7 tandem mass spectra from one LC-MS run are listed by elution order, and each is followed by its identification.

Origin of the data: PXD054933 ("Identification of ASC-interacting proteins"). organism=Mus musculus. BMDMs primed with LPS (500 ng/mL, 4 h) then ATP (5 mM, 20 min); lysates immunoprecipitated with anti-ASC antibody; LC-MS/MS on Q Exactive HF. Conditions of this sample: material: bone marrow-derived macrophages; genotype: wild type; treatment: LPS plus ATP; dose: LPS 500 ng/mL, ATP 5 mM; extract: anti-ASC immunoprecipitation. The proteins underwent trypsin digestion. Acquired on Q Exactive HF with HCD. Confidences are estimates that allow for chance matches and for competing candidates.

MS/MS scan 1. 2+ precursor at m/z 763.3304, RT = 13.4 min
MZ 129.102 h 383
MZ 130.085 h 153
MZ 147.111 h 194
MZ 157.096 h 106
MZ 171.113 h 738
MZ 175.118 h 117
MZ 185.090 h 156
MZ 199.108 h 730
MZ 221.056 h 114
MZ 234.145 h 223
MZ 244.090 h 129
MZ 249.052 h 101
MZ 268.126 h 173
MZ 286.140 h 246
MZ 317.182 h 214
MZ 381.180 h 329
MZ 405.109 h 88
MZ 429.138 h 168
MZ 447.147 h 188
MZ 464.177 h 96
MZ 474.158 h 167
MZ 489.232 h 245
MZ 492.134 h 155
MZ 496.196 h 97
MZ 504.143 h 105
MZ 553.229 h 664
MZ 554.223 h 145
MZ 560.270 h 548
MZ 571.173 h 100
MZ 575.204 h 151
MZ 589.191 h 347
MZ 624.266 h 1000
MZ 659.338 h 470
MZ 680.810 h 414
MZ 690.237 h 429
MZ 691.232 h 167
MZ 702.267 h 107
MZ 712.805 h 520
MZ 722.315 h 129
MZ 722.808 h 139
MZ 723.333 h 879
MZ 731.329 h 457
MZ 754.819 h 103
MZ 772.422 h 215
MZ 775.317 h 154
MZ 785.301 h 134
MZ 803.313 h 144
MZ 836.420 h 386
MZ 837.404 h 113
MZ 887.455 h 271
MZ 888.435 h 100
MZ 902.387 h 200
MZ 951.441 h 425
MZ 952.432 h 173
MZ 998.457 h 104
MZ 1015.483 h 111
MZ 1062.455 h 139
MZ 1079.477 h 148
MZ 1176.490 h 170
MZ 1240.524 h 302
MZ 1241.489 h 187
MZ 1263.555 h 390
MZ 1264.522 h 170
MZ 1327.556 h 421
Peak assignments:
147.11,y1+
234.15,y2+
381.18,y3+
553.23,y5+
624.27,y6+
723.33,y7+
836.42,y8+
951.44,y9+
1240.52,y11+
1327.56,y12+
712.81,y13++
199.11,b2+
286.14,b3+
447.15,b4+
575.20,b5+
690.24,b6+
803.31,b7+
902.39,b8+
129.10,y1-H2O+
130.09,y1-NH3+
317.18,y3-CH4SO+
489.23,y5-CH4SO+
560.27,y6-CH4SO+
659.34,y7-CH4SO+
772.42,y8-CH4SO+
1263.56,y12-CH4SO+
680.81,y13-CH4SO++
268.13,b3-H2O+
429.14,b4-H2O+
785.30,b7-H2O+
171.11,a2+
731.33,precursor-CH4SO++
754.82,precursor-NH3++
157.10,int(PS-CO)
185.09,int(PS)
244.09,int(QD)
249.05,int(SC[+58.0055])
405.11,int(C[+58.0055]QD)
589.19,int(PSC[+58.0055]QD)
Plausible peptides: {"TPSC[+58.0055]QDIVAGDM[+15.9949]SK": 0.90}
Species: Mus musculus

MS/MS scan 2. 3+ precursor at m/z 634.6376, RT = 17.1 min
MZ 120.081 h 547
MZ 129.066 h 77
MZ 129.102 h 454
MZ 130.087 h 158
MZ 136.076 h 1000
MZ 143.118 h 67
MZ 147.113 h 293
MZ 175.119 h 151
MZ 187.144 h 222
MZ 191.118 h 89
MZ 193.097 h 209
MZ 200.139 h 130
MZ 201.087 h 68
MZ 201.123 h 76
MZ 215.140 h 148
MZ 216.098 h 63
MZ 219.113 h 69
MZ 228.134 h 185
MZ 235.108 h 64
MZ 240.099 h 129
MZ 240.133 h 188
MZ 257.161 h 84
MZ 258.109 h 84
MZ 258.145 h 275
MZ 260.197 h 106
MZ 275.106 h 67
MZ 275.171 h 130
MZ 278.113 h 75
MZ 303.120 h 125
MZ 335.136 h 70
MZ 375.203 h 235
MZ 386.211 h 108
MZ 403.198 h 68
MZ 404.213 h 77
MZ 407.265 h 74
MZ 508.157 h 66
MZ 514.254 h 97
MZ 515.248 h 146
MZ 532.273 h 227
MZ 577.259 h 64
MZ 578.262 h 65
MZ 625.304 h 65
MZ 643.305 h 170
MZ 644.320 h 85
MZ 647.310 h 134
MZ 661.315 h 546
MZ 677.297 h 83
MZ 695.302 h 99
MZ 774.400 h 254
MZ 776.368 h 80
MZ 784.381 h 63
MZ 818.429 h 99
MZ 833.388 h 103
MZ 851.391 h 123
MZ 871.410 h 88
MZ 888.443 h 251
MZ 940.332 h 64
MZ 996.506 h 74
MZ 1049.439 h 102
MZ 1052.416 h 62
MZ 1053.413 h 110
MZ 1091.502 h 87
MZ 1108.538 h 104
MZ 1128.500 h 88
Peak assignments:
147.11,y1+
275.17,y2+
404.21,y3+
532.27,y4+
661.32,y5+
774.40,y6+
888.44,y7+
1108.54,y9+
258.15,b2+
695.30,b5+
851.39,b7+
1128.50,b9+
129.10,y1-H2O+
130.09,y1-NH3+
257.16,y2-H2O+
515.25,y4-NH3+
643.31,y5-H2O+
871.41,y7-NH3+
1091.50,y9-NH3+
240.13,b2-H2O+
258.11,b4-NH3++
677.30,b5-H2O+
776.37,b6-H2O+
833.39,b7-H2O+
200.14,int(NI-CO)
228.13,int(NI)
275.11,int(LC[+58.0055])
278.11,int(YN)
335.14,int(GYN)
403.20,int(KLC[+58.0055])
136.08,imm(Y)
Plausible peptides: {"EKLC[+58.0055]YVGYNIEQEQK": 0.90}

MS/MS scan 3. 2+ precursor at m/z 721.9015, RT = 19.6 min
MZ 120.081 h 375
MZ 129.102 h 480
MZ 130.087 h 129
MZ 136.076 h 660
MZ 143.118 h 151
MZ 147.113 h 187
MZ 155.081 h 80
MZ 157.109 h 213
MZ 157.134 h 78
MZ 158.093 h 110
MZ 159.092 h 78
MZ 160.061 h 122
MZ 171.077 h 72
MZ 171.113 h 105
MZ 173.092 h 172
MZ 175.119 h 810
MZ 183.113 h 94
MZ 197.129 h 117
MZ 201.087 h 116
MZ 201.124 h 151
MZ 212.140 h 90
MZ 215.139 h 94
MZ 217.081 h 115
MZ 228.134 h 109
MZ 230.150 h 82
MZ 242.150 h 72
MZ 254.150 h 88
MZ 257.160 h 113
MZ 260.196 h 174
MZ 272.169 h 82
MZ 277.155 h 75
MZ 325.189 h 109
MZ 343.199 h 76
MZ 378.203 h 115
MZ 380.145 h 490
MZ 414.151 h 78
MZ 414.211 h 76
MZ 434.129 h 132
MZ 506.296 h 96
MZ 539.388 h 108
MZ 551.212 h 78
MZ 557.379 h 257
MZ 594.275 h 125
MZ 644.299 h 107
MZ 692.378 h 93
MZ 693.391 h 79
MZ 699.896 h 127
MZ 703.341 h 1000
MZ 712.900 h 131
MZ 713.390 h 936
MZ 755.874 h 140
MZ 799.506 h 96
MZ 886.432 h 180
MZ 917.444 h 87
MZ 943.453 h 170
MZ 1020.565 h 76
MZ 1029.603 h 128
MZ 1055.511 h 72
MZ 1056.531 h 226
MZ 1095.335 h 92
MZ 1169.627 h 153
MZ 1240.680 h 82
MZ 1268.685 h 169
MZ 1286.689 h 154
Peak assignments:
175.12,y1+
557.38,y5+
799.51,y7+
1029.60,y9+
1286.69,y11+
414.21,b3+
644.30,b5+
886.43,b7+
943.45,b8+
1056.53,b9+
1169.63,b10+
1268.69,b11+
157.11,y1-H2O+
158.09,y1-NH3+
257.16,y2-NH3+
506.30,y9-H2O++
712.90,precursor-H2O++
713.39,precursor-NH3++
Plausible peptides: {"RQETELEGLLVR": 0.99}
Share of listed intensity explained: 36%
Species: Mus musculus
Residues the ladder does not order: Q2-E3, T4-E5, L6-E7

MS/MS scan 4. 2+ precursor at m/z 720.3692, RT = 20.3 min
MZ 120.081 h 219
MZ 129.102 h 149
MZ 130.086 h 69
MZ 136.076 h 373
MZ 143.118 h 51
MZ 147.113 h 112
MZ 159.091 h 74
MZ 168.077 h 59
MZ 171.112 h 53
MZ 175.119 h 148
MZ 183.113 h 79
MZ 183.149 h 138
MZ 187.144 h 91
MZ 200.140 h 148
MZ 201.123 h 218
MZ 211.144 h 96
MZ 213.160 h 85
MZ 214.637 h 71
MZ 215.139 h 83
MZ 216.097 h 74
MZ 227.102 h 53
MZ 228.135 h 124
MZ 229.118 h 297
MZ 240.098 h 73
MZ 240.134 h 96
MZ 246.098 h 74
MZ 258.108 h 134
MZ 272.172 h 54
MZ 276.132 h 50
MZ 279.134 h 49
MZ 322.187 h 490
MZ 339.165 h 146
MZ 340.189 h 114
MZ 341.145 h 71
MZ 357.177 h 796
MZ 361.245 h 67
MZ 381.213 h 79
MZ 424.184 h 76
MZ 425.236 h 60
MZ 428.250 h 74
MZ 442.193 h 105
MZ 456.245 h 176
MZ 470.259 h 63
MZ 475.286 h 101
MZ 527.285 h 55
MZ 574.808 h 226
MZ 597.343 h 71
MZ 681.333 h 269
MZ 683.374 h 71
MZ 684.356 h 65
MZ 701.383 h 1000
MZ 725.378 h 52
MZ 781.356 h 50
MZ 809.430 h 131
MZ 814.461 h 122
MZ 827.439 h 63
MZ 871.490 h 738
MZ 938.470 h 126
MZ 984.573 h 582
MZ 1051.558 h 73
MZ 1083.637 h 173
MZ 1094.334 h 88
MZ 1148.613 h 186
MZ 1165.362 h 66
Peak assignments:
175.12,y1+
322.19,y2+
681.33,y5+
809.43,y6+
938.47,y7+
1051.56,y8+
1148.61,y9+
574.81,y9++
340.19,int(PLE)
120.08,imm(F)
136.08,imm(Y)
Plausible peptides: {"AGYPLEKPFDFR": 0.99}
Share of listed intensity explained: 24%
Species: Mus musculus
Residues the ladder does not order: A1-Y3, P8-D10
Probable co-eluting peptide: VEQVLGLPENTLK, 2+, precursor 720.41. Ions: y1+ 147.11, b2+ 229.12, b3+ 357.18, y3+ 361.25, b4+ 456.25, y4+ 475.29, y6+ 701.38, y7+ 814.46, y8+ 871.49, y9+ 984.57, y10+ 1083.64

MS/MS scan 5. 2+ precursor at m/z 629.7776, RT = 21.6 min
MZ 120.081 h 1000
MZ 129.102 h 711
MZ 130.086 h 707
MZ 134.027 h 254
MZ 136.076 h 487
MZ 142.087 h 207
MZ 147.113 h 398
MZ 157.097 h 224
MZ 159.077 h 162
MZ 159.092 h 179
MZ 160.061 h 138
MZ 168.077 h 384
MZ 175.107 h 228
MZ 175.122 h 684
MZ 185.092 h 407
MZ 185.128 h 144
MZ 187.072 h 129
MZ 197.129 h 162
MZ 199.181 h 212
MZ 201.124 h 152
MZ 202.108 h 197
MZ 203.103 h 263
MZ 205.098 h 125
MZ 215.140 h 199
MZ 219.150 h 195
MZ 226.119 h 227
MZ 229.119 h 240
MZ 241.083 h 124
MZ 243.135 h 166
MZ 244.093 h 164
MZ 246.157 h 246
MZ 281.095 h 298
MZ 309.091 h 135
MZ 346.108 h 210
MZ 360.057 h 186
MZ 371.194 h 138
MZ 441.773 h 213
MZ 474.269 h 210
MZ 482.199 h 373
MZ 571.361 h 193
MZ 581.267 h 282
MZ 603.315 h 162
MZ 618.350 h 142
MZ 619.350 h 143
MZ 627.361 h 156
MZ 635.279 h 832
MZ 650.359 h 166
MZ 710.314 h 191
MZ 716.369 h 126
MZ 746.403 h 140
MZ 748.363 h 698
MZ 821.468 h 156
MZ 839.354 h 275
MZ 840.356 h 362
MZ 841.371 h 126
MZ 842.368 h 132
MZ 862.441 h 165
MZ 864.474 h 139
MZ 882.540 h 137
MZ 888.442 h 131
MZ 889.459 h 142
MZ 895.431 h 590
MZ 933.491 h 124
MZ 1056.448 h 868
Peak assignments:
175.12,y1+
474.27,y4+
635.28,y5+
748.36,y6+
895.43,y7+
1056.45,y8+
203.10,b2+
185.09,b2-H2O+
346.11,b3-H2O+
175.11,a2+
120.08,imm(F)
Plausible peptides: {"TTC[+58.0055]FIC[+58.0055]GLER": 0.90}

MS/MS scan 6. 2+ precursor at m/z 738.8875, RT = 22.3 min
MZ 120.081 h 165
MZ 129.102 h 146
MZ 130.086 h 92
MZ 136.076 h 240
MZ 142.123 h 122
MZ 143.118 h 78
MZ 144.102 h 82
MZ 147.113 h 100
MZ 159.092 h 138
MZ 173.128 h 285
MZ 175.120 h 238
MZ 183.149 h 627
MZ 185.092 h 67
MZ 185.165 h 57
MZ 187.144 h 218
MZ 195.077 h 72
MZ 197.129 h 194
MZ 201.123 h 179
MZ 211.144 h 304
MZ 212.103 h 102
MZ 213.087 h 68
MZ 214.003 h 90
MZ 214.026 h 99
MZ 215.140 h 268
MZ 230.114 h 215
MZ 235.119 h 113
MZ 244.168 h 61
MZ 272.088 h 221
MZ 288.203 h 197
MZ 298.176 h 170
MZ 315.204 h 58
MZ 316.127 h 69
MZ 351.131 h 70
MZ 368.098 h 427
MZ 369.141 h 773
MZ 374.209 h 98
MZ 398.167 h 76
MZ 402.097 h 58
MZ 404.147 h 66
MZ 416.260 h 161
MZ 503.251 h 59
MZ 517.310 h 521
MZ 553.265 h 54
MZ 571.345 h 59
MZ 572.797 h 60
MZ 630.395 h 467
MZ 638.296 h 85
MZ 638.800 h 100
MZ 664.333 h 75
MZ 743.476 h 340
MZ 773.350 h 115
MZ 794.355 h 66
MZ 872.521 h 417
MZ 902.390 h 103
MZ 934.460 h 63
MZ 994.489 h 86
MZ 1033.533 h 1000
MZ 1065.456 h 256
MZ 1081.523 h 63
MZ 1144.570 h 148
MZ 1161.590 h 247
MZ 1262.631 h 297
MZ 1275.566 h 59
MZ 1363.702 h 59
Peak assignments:
175.12,y1+
288.20,y2+
416.26,y3+
517.31,y4+
630.40,y5+
743.48,y6+
872.52,y7+
1033.53,y8+
1161.59,y9+
1262.63,y10+
1363.70,y11+
215.14,b2+
1144.57,y9-NH3+
572.80,y9-NH3++
197.13,b2-H2O+
298.18,b3-H2O+
187.14,a2+
212.10,int(TQ-H2O)
230.11,int(TQ)
404.15,int(C[+58.0055]EL)
Plausible peptides: {"LTTQC[+58.0055]ELLTQLR": 0.90}
Species: Mus musculus

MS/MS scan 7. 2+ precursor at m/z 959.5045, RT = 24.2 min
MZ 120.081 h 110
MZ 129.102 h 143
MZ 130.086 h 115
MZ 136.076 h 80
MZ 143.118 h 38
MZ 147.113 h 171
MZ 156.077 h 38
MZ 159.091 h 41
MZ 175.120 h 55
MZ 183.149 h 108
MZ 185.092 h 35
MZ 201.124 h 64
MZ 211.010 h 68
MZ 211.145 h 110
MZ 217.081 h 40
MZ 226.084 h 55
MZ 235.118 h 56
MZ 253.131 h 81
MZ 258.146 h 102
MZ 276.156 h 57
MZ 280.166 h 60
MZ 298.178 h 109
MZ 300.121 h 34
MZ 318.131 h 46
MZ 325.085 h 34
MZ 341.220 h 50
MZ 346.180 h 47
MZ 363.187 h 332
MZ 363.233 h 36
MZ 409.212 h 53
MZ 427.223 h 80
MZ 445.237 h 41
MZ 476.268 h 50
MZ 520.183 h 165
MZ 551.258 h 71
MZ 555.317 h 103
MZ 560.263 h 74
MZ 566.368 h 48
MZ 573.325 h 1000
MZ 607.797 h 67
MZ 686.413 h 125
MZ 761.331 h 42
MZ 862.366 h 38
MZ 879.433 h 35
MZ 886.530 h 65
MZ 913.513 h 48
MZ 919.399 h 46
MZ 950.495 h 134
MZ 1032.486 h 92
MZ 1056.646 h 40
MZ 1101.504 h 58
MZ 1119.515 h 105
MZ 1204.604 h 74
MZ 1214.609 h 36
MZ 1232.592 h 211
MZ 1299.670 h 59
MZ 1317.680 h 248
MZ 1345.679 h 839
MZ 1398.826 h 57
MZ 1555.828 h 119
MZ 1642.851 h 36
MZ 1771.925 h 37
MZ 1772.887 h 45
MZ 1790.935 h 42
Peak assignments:
147.11,y1+
276.16,y2+
363.19,y3+
476.27,y4+
573.33,y5+
686.41,y6+
886.53,y8+
1056.65,y10+
1398.83,y13+
520.18,b4+
761.33,b6+
862.37,b7+
919.40,b8+
1032.49,b9+
1119.52,b10+
560.26,b10++
1232.59,b11+
1345.68,b12+
1555.83,b14+
1642.85,b15+
1771.93,b16+
129.10,y1-H2O+
130.09,y1-NH3+
258.15,y2-H2O+
555.32,y5-H2O+
1101.50,b10-H2O+
551.26,b10-H2O++
607.80,b11-H2O++
1204.60,a11+
1317.68,a12+
950.50,precursor-H2O++
183.15,int(LP-CO)
201.12,int(LS)
211.15,int(LP)
217.08,int(SE)
280.17,int(PLS-H2O)
298.18,int(PLS)
427.22,int(PLSE)
Plausible peptides: {"C[+58.0055]RSDQLTGLSLLPLSEK": 0.90}
Species: Mus musculus